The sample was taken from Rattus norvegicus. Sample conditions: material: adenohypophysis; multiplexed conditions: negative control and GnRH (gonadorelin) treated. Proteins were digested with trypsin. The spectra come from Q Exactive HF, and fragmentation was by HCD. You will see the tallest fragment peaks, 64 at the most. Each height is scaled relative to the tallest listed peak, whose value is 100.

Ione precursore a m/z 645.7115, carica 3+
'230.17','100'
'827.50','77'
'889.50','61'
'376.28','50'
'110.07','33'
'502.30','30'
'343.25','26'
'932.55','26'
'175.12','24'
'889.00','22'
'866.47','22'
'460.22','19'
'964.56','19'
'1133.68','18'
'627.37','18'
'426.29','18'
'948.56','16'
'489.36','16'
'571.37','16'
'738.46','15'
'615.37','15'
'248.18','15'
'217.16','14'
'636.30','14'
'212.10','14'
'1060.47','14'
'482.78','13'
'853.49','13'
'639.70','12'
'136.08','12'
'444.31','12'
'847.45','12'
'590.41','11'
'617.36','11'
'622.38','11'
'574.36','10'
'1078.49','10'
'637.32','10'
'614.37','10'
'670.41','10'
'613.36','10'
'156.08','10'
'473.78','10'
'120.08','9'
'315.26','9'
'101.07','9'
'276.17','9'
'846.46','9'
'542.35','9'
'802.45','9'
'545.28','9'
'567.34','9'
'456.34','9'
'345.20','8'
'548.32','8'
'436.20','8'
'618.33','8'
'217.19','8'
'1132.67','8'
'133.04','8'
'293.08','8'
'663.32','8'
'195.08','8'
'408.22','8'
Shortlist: {"(+229.16)-DDSVK(+229.16)PNMTLK(+229.16)": "confident"}
Modifications: a TMT 6/10/11-plex tag on the N-terminus, a TMT 6/10/11-plex tag on K5 and a TMT 6/10/11-plex tag on K11; Precursor error: +0.6 ppm; Explained intensity: 27%; Cleavages seen: 6 of 10; Species: Rattus norvegicus; Neutral mass: 1934.113 Da; Order not shown by the fragments: S3-K5, P6-M8
Assigned peaks: 230.17 tag ion, 345.20 b1, 376.28 y1, 460.22 b2, 489.36 y2, 502.30 b5(2+), 590.41 y3, 639.70 p-H2O(3+), 738.46 y9(2+), 932.55 y6